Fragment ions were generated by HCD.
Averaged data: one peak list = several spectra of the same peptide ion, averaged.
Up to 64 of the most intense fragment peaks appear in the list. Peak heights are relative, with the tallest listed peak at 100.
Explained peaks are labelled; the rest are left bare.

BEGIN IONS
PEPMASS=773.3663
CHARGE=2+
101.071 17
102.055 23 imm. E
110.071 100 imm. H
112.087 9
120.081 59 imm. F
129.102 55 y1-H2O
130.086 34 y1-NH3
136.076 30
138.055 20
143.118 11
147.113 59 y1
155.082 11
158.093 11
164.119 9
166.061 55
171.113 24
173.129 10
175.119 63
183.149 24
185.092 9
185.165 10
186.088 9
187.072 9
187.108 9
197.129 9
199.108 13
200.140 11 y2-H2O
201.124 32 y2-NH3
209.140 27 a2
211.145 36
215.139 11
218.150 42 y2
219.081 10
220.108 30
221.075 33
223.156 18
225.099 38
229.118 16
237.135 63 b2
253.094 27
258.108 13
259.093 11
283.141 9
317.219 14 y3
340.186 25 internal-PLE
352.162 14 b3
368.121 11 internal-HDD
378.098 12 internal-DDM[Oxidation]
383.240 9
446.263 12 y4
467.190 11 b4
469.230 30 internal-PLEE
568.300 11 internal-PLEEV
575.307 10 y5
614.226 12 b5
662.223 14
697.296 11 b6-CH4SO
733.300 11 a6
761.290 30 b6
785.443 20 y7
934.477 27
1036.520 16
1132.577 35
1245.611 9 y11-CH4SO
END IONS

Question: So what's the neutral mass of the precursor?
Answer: Evaluating 2 × (m/z − 1.00728) gives 1544.718 Da.

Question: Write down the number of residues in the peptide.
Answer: It contains 13 residues.

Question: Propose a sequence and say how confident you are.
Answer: VHDDM[Oxidation]FPLEEVAK, near certain, 99%

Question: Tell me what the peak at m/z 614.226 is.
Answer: The ion observed at m/z 614.226 is b5. It represents the first 5 residues (VHDDM), charge 1+.

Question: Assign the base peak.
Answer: The peak at m/z 110.071 comes from imm. H, that is, the immonium ion of histidine.

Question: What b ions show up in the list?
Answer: b2, b3, b4, b5 and b6.